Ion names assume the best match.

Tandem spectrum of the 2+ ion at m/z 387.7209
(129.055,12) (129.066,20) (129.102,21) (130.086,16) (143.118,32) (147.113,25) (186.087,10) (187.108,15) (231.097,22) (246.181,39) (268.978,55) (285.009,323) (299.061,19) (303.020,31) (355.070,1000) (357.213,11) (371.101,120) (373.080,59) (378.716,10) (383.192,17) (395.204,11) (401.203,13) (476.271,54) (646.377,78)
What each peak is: 129.066 is b2, 129.102 is y1-H2O, 130.086 is y1-NH3, 147.113 is y1, 186.087 is b3, 246.181 is y2, 357.213 is y3-H2O, 378.716 is precursor-H2O^2, 476.271 is y4, 646.377 is y6
Plausible peptides:
* GAGITEVK	0.90
Modified residues: none; Molecular formula: C33H59N9O12; Theoretical neutral mass: 773.4283 Da; Error: -1.4 ppm; Bond coverage: 5 of 7; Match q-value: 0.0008; Protein match: Serine/threonine-protein phosphatase (CHLRE_09g391023v5, A0A2K3DE67); Residues: 300-307; Species: Chlamydomonas reinhardtii; Measured neutral mass: 773.427 Da

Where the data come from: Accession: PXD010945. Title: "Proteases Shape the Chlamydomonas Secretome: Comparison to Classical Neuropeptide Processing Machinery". The sample comes from Chlamydomonas reinhardtii. Sample conditions: material: soluble secretome of mating gametes; extract: SDS-PAGE gel slice, tryptic digest. The sample was digested using trypsin. These spectra were measured on Orbitrap Fusion.